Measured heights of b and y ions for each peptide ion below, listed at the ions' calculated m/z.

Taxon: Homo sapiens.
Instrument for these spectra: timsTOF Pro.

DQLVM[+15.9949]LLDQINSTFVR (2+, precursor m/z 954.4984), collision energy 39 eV
(244.0928, 83) b2
(357.1768, 76) b3
(456.2453, 47) b4
(522.3035, 52) y4
(603.2807, 46) b5
(716.3647, 39) b6
(723.3784, 37) y6
(829.4488, 19) b7
(836.4625, 41) y7
(944.4758, 35) b8
(964.5211, 54) y8
(1079.5480, 100) y9
(1192.6321, 60) y10
(1299.6613, 44) b11

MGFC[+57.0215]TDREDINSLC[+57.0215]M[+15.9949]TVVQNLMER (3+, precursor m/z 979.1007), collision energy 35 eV
(304.1616, 42) y2
(435.2020, 25) y3
(545.2897, 45) y9^2
(548.2861, 32) y4
(662.3290, 65) y5
(755.3647, 25) y12^2
(790.3876, 33) y6
(889.4560, 47) y7
(923.8650, 46) b15^2
(974.3888, 16) b16^2
(988.5244, 55) y8
(1023.9230, 22) b17^2
(1034.4790, 66) y17^2
(1073.4573, 100) b18^2
(1089.5721, 17) y9
(1137.4866, 19) b19^2

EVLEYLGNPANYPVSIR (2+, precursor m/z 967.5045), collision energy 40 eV
(288.2030, 100) y2
(342.2024, 61) b3
(375.2350, 55) y3
(471.2449, 65) b4
(571.3562, 88) y5
(634.3083, 90) b5
(734.4196, 83) y6
(747.3923, 99) b6
(804.4138, 67) b7
(848.4625, 62) y7
(918.4567, 74) b8
(919.4996, 68) y8
(1016.5524, 92) y9
(1086.5466, 10) b10
(1130.5953, 86) y10
(1187.6167, 39) y11
(1300.7008, 78) y12
(1363.6528, 66) b12

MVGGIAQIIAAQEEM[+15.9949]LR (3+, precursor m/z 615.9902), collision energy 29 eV
(231.1162, 62) b2
(345.1591, 44) b4
(435.2384, 18) y3
(458.2432, 37) b5
(482.2318, 35) y8^2
(529.2803, 38) b6
(564.2810, 56) y4
(657.3389, 26) b7
(659.3452, 17) y11^2
(693.3236, 32) y5
(770.4229, 100) b8
(821.3822, 89) y6
(883.5070, 26) b9
(892.4193, 37) y7
(954.5441, 5) b10
(963.4564, 42) y8
(1076.5405, 21) y9
(1189.6245, 43) y10
(1388.7202, 4) y12

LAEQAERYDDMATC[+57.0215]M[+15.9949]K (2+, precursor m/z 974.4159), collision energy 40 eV
(454.1789, 100) y3
(626.2637, 49) y5
(642.3093, 82) b6
(757.3041, 49) y6
(872.3311, 72) y7
(961.4738, 57) b8
(1076.5007, 35) b9

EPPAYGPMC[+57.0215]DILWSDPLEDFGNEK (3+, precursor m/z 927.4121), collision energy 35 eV
(395.1925, 35) b4
(524.7509, 59) y9^2
(558.2559, 63) b5
(615.2773, 38) b6
(709.3151, 35) y6
(712.3301, 26) b7
(718.8201, 49) y12^2
(838.3577, 100) y7
(1163.5215, 26) y10
(1231.5122, 29) b11
(1344.5963, 5) b12

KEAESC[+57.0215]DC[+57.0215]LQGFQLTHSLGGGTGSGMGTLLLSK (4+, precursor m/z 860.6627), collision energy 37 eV
(347.2289, 59) y3
(431.7570, 62) y8^2
(458.2245, 89) b4
(460.3130, 16) y4
(503.7837, 73) y10^2
(532.2944, 50) y11^2
(545.2566, 58) b5
(547.2181, 64) b9^2
(573.3970, 94) y5
(582.8183, 87) y12^2
(611.2474, 65) b10^2
(639.7581, 71) b11^2
(674.4447, 100) y6
(705.2872, 46) b6
(713.2923, 86) b12^2
(731.4662, 77) y7
(768.4085, 43) y17^2
(820.3141, 68) b7
(836.9380, 29) y18^2
(862.5067, 85) y8
(884.3875, 38) b15^2
(887.4618, 45) y19^2
(919.5281, 52) y9
(944.0038, 22) y20^2
(980.3448, 24) b8
(996.4329, 47) b17^2
(1006.5601, 39) y10
(1052.9750, 72) b18^2
(1063.5817, 52) y11
(1081.4857, 5) b19^2
(1093.4288, 68) b9
(1109.9965, 38) b20^2
(1110.0781, 45) y23^2
(1138.5072, 26) b21^2
(1164.6293, 21) y12
(1189.0310, 53) b22^2
(1217.5417, 41) b23^2
(1221.4874, 19) b10
(1289.5685, 38) b25^2
(1335.6937, 40) y15
(1535.8098, 33) y17
(1672.8687, 14) y18

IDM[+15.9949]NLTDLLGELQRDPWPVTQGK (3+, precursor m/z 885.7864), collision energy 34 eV
(376.1537, 49) b3
(490.1966, 53) b4
(603.2807, 26) b5
(629.3617, 66) y6
(704.3284, 49) b6
(862.4600, 14) y15^2
(872.4327, 100) b15^2
(912.4938, 42) y8
(920.9591, 29) b16^2
(932.4393, 48) b8
(976.5154, 53) y17^2
(1027.0393, 53) y18^2
(1027.5208, 34) y9
(1083.5813, 44) y19^2
(1140.6028, 45) y20^2

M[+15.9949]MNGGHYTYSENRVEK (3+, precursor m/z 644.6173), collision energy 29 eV
(431.2249, 100) y7^2
(507.1690, 86) b5
(644.2279, 68) b6
(644.8120, 74) y10^2
(645.3679, 29) y5
(770.3630, 75) y13^2
(827.3844, 96) y14^2
(861.4424, 50) y7
(892.9047, 81) y15^2
(908.3389, 58) b8
(1024.5059, 39) y8
(1125.5535, 67) y9

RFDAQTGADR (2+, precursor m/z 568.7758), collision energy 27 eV
(419.2037, 54) b3
(490.2408, 36) b4
(618.2994, 31) b5
(718.3478, 100) y7
(719.3471, 34) b6
(776.3686, 34) b7
(833.3748, 12) y8
(847.4057, 39) b8
(962.4326, 26) b9
(980.4432, 42) y9